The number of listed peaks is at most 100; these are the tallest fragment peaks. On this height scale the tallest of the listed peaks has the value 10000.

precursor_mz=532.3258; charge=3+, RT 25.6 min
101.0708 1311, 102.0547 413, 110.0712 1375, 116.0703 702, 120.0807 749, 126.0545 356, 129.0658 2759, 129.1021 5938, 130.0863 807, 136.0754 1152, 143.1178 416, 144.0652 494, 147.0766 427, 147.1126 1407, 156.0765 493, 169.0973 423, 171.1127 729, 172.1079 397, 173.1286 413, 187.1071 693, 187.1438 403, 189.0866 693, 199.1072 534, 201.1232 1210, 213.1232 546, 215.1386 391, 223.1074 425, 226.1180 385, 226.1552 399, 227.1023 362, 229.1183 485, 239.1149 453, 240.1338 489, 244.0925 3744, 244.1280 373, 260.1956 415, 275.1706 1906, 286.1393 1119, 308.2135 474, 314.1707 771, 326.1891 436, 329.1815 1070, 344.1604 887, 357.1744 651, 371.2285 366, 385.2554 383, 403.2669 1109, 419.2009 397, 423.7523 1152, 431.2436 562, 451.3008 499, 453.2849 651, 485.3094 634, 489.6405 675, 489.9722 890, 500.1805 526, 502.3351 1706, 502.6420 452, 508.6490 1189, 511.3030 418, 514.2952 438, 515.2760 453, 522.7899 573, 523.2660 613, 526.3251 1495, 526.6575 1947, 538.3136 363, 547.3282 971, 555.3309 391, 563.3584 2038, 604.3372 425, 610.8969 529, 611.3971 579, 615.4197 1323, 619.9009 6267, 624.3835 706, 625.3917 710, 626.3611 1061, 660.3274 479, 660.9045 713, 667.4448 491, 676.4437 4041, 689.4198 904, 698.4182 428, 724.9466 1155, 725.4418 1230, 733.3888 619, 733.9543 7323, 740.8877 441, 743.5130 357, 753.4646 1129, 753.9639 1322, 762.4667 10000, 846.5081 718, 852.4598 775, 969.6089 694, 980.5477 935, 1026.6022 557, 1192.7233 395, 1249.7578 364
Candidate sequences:
- AGDLLRPEKIVKGAK, probability 99%
Modifications: none
Monoisotopic mass: 1593.9566 Da
Error: -0.7 ppm
Matched intensity: 71%
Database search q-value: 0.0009
Protein: Uncharacterized protein LOC108252177 (LOC108252177, A0A3Q0IUW8)
Species: Diaphorina citri
Measured neutral mass: 1593.956 Da
Peak identities:
a2: 101.0708
immonium E: 102.0547
b2: 129.0658
y1-H2O: 129.1021
y1-NH3: 130.0863
y1: 147.1126
internal PE-CO: 199.1072
y2-NH3: 201.1232
internal PE: 227.1023
internal DL: 229.1183
b3: 244.0925
y3: 275.1706
internal GDL: 286.1393
y6^2+: 308.2135
a4: 329.1815
b4: 357.1744
internal EKI: 371.2285
y4-H2O: 385.2554
y4: 403.2669
y12^3+: 451.3008
y9^2+: 485.3094
y13^3+: 489.6405
y13^3+ iso1: 489.9722
y5: 502.3351
y14^3+: 508.6490
prec-H2O^3+: 526.3251
prec-H2O^3+ iso1: 526.6575
b10-H2O^2+: 538.3136
y10^2+: 563.3584
y11-H2O^2+: 610.8969
y11-H2O^2+ iso1: 611.3971
y6: 615.4197
y11^2+: 619.9009
b6: 626.3611
b12^2+: 660.9045
y12^2+: 676.4437
b13^2+: 689.4198
y13-NH3^2+: 725.4418
y13^2+: 733.9543
y7: 743.5130
y14-H2O^2+: 753.4646
y14-H2O^2+ iso1: 753.9639
y14^2+: 762.4667
b8: 852.4598
y9: 969.6089
b9: 980.5477

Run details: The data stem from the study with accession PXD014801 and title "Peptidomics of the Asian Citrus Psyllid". The sample was prepared from Diaphorina citri. Protease treatment was omitted before the peptides were measured. Instrument used: Orbitrap Fusion Lumos.